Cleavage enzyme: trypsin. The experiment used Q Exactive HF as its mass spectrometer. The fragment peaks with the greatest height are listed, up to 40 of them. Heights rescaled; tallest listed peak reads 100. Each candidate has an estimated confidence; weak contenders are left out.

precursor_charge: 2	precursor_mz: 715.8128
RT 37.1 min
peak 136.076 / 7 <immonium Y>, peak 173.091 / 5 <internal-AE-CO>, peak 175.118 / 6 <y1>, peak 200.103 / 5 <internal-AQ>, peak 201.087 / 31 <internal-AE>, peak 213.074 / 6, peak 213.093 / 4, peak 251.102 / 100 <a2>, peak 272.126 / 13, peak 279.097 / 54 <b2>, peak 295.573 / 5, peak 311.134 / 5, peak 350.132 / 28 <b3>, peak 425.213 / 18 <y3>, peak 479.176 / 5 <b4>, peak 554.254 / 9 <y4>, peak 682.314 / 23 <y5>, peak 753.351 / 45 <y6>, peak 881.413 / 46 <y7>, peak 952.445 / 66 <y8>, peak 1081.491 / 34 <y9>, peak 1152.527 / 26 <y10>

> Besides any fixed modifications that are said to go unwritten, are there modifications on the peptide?
No, none.

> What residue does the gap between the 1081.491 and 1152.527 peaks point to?
gap=71.036; residue=alanine (A); residue mass=71.037

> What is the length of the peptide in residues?
12 amino acid residues.

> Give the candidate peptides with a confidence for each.
DYAEAQAQESYR, 0.99